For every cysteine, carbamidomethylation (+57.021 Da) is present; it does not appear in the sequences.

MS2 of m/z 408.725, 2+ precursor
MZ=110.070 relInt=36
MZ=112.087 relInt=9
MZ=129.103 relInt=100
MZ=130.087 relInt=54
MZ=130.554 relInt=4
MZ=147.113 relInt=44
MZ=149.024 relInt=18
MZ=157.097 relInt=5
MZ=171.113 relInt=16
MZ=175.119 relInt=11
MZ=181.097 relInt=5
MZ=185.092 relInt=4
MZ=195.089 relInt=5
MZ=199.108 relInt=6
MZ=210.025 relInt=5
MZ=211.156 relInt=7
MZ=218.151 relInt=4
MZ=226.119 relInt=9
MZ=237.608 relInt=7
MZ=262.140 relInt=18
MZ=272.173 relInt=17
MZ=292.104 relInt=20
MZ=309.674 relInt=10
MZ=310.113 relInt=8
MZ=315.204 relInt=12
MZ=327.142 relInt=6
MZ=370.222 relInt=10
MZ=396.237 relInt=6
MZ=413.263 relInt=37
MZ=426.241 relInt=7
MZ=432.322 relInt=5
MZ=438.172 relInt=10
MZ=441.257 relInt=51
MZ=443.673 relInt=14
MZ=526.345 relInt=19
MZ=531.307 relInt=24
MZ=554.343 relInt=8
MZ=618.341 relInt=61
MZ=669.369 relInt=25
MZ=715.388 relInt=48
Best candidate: TPSMKPR, probability 98%
Modifications: none; Monoisotopic mass: 815.4324 Da; Explained intensity: 27%; Bond coverage: 5 of 6; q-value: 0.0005; Protein match: Capsule assembly Wzi family protein (FUT82_06640, A0A0B7GVZ9); Residues: 476-482
Matched peaks: 112.087 -> immonium R-17, 171.113 -> a2, 175.119 -> y1, 181.097 -> b2-18, 199.108 -> b2, 272.173 -> y2, 309.674 -> y5(2+), 531.307 -> y4, 618.341 -> y5, 715.388 -> y6

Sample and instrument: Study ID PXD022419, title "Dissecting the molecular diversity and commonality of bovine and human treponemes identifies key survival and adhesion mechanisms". Peptides were generated by digestion with trypsin. The measurements were made on Q Exactive.